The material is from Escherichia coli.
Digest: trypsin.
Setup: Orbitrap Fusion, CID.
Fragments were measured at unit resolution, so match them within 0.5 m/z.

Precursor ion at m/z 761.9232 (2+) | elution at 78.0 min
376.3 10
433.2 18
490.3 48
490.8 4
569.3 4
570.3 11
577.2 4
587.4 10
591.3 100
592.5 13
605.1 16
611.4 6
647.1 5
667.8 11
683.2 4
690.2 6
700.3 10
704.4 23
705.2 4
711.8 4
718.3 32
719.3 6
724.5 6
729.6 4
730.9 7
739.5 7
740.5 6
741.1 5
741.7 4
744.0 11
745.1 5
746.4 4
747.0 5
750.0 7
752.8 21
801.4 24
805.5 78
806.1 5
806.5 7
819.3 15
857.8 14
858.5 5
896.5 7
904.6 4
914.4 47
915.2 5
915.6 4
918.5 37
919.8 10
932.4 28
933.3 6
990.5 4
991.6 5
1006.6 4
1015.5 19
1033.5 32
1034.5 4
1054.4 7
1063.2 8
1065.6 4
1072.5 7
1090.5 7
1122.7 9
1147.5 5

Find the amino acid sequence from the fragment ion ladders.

The precursor at m/z 761.9232 with charge 2+ has a neutral mass of 1521.832 Da.

In the y series, reading runs from the C-terminus and begins at water plus a proton (19.018):
y1 376.3: +357.3 = K(+229.16)
y2 433.2: +56.9 = G
y3 490.3: +57.1 = G
y4 591.3: +101.0 = T
y5 704.4: +113.1 = L/I
y6 805.5: +101.1 = T
y7 918.5: +113.0 = L/I
y8 1065.6: +147.1 = F
y9 1122.7: +57.1 = G
What is left from the last y ion to MH+: 400.1 = residues left unassigned

Stepping through the b ions from the N-terminus, beginning from a proton (1.007):
b 605.1: +604.1 = residues left unassigned
b 718.3: +113.2 = L/I
b 819.3: +101.0 = T
b 932.4: +113.1 = L/I
b 1033.5: +101.1 = T
b 1090.5: +57.0 = G
b 1147.5: +57.0 = G
From the final b ion to the whole peptide (MH+ minus water): 357.3 = K(+229.16)

Putting the steps together: (400.1 Da)GFLTLTGGK[TMT6plex]. This is not a full sequence. Each L may be isoleucine.

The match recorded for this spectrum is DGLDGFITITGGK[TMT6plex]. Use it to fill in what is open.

DGLD weighs 400.159, for the gap of 400.1.
Calculated mass 1521.824 Da; observed 1521.832 Da.

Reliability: confident
Explained peaks: y1 at 376.3, y2 at 433.2, y3 at 490.3, a6 at 577.2, y4 at 591.3, y4 M+1 at 592.5, b6 at 605.1, b7-H2O at 700.3, y5 at 704.4, b7 at 718.3, b7 M+1 at 719.3, parent-H2O 2+ at 752.8, b8-H2O at 801.4, y6 at 805.5, b8 at 819.3, b9-H2O at 914.4, y7 at 918.5, b9 at 932.4, b9 M+1 at 933.3, b10-H2O at 1015.5, b10 at 1033.5, b10 M+1 at 1034.5, y8 at 1065.6, b11-H2O at 1072.5, b11 at 1090.5, y9 at 1122.7, b12 at 1147.5